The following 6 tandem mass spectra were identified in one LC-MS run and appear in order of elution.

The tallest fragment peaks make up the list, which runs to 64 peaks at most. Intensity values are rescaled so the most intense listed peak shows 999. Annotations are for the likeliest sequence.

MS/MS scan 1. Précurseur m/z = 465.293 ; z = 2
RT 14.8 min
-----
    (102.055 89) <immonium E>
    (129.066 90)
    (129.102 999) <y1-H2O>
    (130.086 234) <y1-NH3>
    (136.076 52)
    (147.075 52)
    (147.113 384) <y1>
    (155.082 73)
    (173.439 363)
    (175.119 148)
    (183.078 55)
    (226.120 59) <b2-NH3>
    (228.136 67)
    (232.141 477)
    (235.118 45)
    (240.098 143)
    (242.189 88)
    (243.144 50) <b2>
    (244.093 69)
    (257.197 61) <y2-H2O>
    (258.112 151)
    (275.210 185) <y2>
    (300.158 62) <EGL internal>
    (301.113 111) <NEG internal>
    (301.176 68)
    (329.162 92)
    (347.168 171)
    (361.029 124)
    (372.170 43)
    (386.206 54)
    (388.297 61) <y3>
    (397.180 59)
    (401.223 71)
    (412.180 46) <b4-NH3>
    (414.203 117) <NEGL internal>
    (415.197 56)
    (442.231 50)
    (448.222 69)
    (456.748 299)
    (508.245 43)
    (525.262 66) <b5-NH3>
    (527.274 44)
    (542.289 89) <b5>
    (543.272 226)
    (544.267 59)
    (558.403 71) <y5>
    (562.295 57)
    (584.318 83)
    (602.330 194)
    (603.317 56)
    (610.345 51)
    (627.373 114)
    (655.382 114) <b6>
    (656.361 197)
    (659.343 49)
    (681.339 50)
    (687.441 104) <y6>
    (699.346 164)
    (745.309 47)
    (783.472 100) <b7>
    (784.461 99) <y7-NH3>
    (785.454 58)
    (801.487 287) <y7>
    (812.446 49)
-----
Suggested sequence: KNEGLLKK - 99%

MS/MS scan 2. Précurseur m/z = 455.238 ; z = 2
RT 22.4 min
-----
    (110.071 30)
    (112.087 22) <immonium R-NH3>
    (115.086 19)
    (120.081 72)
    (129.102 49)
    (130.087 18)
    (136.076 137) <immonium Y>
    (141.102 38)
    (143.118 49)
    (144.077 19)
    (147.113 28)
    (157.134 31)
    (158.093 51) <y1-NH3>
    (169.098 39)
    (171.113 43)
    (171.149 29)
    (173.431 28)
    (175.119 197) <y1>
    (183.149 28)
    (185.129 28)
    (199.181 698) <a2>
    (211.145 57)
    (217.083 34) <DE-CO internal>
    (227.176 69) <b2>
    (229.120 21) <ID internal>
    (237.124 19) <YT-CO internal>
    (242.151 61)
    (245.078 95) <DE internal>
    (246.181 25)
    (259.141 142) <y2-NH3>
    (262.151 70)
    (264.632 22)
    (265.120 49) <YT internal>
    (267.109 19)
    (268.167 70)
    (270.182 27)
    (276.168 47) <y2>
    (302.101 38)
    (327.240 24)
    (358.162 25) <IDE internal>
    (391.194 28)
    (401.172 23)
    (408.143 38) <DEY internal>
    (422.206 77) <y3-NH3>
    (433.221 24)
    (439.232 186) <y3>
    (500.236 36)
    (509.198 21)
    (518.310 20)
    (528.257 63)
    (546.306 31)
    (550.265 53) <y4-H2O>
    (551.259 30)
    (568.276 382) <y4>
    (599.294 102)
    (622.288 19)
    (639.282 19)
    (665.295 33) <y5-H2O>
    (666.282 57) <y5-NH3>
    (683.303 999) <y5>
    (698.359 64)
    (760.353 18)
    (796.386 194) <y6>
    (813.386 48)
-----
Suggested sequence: LIDEYTR - 99%

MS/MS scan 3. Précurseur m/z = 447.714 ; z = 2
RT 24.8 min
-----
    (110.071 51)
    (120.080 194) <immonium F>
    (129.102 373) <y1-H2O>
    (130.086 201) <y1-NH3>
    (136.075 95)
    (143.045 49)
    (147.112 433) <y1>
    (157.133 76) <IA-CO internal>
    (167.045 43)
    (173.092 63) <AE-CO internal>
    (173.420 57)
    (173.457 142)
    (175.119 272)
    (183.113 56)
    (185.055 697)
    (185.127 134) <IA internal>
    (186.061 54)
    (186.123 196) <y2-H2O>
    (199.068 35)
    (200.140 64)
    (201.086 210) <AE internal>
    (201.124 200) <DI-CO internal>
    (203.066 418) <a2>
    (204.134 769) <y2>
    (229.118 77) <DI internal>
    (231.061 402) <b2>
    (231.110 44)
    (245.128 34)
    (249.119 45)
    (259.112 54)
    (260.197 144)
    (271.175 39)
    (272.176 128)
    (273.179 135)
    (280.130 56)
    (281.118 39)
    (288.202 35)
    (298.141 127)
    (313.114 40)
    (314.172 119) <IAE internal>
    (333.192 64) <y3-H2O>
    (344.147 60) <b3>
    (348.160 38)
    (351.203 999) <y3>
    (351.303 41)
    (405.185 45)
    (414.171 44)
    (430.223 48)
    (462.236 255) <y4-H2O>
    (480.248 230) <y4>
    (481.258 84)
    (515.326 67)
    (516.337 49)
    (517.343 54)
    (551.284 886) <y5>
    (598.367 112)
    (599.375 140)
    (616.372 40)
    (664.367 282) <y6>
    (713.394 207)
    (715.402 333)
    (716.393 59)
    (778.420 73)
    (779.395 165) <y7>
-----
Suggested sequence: DDIAEFGK - 99%

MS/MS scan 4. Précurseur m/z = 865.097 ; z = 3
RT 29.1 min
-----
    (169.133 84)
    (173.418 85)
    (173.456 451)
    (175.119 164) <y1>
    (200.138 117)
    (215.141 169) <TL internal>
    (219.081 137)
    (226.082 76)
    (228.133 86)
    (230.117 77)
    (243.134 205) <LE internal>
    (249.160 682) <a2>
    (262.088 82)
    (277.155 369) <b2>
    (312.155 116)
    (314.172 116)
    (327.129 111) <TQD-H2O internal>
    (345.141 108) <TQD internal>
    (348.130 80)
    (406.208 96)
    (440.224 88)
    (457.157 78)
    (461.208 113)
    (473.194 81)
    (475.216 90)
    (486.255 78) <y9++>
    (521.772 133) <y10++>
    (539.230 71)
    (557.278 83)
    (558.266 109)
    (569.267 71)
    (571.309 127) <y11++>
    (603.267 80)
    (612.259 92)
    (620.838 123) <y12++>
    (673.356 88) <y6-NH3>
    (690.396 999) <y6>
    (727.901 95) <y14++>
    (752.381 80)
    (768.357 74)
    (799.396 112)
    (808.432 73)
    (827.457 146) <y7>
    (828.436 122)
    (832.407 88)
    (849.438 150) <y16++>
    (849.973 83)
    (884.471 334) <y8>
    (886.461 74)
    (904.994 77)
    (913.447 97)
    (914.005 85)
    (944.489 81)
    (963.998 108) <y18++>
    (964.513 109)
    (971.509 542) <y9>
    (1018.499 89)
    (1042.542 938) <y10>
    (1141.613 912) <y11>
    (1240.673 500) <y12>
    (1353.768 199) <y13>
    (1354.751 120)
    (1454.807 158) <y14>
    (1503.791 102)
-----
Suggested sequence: YLENM(ox)TQDQTLVVASGHPTGLFR - 99%

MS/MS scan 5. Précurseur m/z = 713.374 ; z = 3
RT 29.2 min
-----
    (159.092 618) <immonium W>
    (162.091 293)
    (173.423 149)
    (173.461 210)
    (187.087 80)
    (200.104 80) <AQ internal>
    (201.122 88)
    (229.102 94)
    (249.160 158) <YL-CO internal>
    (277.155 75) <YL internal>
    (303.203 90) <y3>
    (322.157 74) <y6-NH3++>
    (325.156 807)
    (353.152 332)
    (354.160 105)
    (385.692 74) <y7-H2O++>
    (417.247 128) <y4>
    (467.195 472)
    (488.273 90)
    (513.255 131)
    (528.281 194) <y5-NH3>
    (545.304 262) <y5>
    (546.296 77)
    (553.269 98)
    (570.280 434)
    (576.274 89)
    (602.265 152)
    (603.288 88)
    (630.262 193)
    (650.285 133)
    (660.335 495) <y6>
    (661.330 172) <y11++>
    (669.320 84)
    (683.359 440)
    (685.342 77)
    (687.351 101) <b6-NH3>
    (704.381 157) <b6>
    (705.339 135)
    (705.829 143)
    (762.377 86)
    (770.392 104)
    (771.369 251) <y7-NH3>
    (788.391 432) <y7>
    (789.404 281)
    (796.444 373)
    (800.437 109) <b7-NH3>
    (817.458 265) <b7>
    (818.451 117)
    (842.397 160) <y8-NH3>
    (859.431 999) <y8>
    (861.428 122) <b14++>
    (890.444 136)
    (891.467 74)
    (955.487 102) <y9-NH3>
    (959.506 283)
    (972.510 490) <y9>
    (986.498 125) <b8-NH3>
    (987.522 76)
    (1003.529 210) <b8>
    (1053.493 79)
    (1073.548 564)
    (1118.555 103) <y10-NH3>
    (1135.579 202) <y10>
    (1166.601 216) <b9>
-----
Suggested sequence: IKYQGNLWYLAQDQNGVK - 98%

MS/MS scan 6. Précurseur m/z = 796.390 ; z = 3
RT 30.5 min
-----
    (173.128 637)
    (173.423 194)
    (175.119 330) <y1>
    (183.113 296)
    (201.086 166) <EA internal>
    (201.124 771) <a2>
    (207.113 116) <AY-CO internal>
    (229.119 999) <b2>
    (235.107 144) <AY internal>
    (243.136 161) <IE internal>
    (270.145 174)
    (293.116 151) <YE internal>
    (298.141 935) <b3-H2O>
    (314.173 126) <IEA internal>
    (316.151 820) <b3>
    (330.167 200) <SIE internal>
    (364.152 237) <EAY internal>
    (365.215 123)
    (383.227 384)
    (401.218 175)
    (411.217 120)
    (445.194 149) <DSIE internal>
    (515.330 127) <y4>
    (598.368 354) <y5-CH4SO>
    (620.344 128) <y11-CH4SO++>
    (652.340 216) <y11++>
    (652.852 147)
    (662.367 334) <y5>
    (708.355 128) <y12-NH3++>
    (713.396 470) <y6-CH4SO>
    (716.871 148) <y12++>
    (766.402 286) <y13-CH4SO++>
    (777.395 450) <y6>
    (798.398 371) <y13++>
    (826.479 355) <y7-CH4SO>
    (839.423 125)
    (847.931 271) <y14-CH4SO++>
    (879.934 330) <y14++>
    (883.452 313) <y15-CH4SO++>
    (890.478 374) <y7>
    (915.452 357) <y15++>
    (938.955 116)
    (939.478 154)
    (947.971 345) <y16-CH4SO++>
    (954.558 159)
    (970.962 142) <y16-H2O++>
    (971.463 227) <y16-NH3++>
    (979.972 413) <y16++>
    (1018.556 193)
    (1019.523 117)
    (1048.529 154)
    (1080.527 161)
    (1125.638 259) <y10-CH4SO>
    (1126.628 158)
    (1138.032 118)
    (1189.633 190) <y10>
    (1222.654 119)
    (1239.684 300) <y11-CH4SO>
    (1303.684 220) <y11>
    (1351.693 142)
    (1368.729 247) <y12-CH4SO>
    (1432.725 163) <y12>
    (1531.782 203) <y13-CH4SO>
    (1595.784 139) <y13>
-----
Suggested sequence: LDSIEAYYENGNKIDM(ox)NLLR - 99%

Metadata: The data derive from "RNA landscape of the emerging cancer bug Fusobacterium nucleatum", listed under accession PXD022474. This sample is of Fusobacterium nucleatum subsp. nucleatum ATCC 23726 origin. The study maps the RNA landscape of Fusobacterium nucleatum and tests the regulatory sRNA FoxI by proteomics. Total protein or outer membrane fractions were analysed from bacteria carrying an empty vector, a FoxI overexpression plasmid, or a plasmid expressing the mutant FoxI-3C, with a gel region of interest analysed. Experimental condition: strain: ATCC 23726. The sample was digested using trypsin. Acquisition: HCD on Orbitrap Fusion.